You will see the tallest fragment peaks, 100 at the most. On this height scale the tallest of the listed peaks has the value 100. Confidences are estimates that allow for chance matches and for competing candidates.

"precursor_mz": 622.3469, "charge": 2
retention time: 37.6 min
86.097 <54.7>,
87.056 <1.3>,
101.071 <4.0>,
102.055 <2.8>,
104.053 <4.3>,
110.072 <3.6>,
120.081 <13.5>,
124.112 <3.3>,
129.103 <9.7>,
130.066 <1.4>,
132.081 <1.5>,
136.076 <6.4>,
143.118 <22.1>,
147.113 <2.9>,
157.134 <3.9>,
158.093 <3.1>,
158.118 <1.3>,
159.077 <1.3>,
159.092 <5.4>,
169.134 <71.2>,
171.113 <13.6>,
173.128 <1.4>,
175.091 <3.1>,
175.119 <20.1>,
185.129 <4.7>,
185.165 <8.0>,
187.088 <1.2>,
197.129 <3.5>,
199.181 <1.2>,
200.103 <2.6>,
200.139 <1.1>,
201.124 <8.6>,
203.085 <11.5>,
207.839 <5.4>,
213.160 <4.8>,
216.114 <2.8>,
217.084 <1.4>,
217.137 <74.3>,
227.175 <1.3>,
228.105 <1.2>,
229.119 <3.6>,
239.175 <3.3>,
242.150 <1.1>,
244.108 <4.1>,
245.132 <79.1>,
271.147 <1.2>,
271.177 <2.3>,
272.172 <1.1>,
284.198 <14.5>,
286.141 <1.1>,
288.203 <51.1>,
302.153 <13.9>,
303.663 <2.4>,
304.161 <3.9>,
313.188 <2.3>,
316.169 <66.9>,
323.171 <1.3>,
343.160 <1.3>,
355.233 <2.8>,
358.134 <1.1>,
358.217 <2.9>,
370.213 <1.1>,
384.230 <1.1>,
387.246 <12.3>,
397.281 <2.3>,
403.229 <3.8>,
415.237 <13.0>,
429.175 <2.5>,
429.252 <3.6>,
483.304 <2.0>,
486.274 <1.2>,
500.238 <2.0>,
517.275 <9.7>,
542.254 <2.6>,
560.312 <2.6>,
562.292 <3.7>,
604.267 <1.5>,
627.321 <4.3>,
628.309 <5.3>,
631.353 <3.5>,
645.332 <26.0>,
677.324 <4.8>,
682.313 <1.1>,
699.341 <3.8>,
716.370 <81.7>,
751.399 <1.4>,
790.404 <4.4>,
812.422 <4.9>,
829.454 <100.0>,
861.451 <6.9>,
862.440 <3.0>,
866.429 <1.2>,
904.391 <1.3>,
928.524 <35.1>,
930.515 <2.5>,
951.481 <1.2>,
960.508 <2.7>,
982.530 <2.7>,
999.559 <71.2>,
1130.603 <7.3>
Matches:
- LMAVLAQNDLR, probability 0.99
Modifications: none
Precursor mass error: +3.1 ppm
Share of listed intensity explained: 78%
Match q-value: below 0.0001
Precursor neutral mass: 1242.679 Da
Residues whose order the peaks leave open: none
Ions assigned:
175.12 y1 +R
288.20 y2 +L
403.23 y3 +D
517.28 y4 +N
645.33 y5 +Q
323.17 y5++
716.37 y6 +A
829.45 y7 +L
928.52 y8 +V
999.56 y9 +A
1130.60 y10 +M
245.13 b2 +LM
316.17 b3 +A
415.24 b4 +V
158.09 y1-NH3
271.18 y2-NH3
627.32 y5-H2O
628.31 y5-NH3
699.34 y6-NH3
812.42 y7-NH3
982.53 y9-NH3
217.14 a2
143.12 AV-CO internal
157.13 LA-CO internal
171.11 AV internal
175.09 MA-CO internal
185.13 LA internal
185.17 VL-CO internal
200.10 AQ internal
201.12 DL-CO internal
203.09 MA internal
213.16 VL internal
229.12 DL internal
284.20 AVL internal
302.15 MAV internal
313.19 LAQ internal
343.16 NDL internal
355.23 AVLA internal
358.13 QND internal
429.18 AQND internal
86.10 imm L/I
87.06 imm N
101.07 imm Q
104.05 imm M

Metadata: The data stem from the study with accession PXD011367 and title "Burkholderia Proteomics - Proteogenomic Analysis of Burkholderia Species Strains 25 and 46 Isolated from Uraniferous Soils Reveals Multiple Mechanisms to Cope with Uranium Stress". Sample from Burkholderia sp. H5.7(2011). Recorded for this sample: strain: SRS-46; genome: SAMN08567954; material: cells; treatment: untreated (no uranium); dose: 0 µM uranium; time: 1 day; medium: 4 M medium with 0.04% yeast extract. Protein digestion was performed with trypsin. For these measurements the instrument was Q Exactive.